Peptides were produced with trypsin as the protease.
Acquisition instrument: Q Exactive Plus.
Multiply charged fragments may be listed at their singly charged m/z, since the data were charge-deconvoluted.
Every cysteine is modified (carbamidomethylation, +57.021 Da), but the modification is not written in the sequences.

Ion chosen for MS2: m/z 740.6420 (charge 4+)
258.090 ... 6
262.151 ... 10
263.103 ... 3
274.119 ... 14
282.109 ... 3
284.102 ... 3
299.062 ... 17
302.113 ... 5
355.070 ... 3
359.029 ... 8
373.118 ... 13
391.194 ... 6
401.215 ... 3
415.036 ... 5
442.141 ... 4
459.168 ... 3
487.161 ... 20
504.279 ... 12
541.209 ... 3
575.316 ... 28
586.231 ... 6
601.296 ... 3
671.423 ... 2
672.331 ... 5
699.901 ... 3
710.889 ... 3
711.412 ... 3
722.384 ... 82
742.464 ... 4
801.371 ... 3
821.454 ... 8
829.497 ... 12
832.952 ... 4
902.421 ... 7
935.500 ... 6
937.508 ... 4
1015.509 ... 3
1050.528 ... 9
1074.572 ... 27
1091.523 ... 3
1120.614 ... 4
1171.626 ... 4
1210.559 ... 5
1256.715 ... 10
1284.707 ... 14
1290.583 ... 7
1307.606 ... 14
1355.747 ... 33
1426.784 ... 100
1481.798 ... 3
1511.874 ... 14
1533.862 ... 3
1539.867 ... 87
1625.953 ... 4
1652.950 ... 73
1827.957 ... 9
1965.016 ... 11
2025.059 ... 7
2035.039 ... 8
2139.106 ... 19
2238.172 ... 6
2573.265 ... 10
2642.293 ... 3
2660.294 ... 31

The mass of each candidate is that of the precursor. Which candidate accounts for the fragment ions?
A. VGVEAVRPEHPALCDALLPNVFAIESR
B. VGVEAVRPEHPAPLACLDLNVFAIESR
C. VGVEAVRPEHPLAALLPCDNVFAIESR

The answer is C.

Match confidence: 99%
Annotation:
258.090: int(PC)
262.151: y2
373.118: int(PCD)
391.194: y3
487.161: int(PCDN)
504.279: y4
575.316: y5
586.231: int(PCDNV)
711.412: b7
722.384: y6
821.454: y7
935.500: y8
937.508: b9
1050.528: y9
1074.572: b10
1171.626: b11
1210.559: y10
1256.715: a12
1284.707: b12
1290.583: y11-NH3
1307.606: y11
1355.747: b13
1426.784: b14
1511.874: a15
1539.867: b15
1652.950: b16
2025.059: b19
2139.106: b20
2238.172: b21